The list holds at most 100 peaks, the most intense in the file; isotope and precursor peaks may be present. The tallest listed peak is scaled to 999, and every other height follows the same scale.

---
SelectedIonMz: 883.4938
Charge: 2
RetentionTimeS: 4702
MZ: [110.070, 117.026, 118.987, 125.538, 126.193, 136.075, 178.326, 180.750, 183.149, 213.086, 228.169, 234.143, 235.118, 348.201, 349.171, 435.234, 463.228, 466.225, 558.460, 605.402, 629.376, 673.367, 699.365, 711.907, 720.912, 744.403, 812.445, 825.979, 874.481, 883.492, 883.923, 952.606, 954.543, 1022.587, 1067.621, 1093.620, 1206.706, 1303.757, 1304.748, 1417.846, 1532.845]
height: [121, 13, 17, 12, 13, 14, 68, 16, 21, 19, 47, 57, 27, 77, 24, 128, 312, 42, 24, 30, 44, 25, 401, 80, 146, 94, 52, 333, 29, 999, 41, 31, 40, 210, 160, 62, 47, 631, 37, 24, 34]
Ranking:
1. DPLHPLAPLLPGPVDSK, 0.99
Formula: C82H132N20O23 | Error: -2.5 ppm | Backbone bonds with an ion: 11 of 16 | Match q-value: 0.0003 | Protein: Proteophosphoglycan 5 (FGENESH: predicted gene_5.494, A0A0K3CDU3) | Observed mass: 1764.973 Da | Order not fixed by the main ion series: P8-L9, P11-V14, S16-K17
Interpreted peaks: y2 234.143, y3 349.171, y7 699.365, y8 812.445, y10 1022.587, y11 1093.620, y12 1206.706, y13 1303.757, y14(2+) 720.912, y16(2+) 825.979, b2 213.086, b4 463.228, b6 673.367, b7 744.403, b9 954.543, b10 1067.621, b15 1532.845, y14-H2O(2+) 711.907, a4 435.234, prec-H2O(2+) 874.481, prec(2+) 883.492, internal HP 235.118, internal PLH 348.201, internal PGPVD 466.225, internal PLAPLL 605.402, internal PLHPLA 629.376, immonium H 110.070

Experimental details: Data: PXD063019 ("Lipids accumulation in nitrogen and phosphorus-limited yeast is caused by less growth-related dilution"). The study's record names Yarrowia lipolytica and Rhodotorula toruloides. Recorded for this sample: strain: IFO0880; material: cells; method: label-free data-dependent acquisition, Orbitrap Fusion Lumos. The proteins underwent trypsin digestion. Frag. method: HCD.